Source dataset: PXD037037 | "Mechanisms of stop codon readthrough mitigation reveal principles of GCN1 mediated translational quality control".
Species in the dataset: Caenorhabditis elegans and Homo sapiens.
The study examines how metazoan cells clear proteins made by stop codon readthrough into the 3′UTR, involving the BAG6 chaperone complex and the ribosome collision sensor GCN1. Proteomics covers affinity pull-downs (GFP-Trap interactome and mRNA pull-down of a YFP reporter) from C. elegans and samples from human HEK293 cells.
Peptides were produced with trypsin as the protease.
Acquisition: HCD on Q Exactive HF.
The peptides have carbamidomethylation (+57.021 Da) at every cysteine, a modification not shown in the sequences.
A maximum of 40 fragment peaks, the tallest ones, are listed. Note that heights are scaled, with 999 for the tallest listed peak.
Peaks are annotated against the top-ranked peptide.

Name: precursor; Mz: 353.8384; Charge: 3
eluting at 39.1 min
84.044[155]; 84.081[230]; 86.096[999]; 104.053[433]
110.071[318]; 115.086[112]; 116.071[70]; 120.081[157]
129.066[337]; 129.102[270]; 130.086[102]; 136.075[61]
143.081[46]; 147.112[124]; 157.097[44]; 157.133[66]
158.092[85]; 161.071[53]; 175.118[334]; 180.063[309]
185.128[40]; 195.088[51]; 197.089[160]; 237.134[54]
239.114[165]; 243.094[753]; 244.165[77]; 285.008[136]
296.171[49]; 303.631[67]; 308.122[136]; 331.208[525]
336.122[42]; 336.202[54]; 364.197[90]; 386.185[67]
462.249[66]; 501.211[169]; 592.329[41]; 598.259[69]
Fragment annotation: imm M at 104.053, imm H at 110.071, imm F at 120.081, y1-NH3 at 158.092, y1 at 175.118, b2 at 239.114, y3 at 331.208, b3 at 386.185, y4 at 462.249, b4 at 501.211, b5 at 598.259
Peptide: THFDPMGVR, almost certain
PTMs: none
Molecular formula: C46H70N14O13S
Calculated monoisotopic mass: 1058.4967 Da
Mass error: -3.2 ppm
Explained intensity: 34%
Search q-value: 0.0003
Stretches of unproven order: T1-H2, G7-V8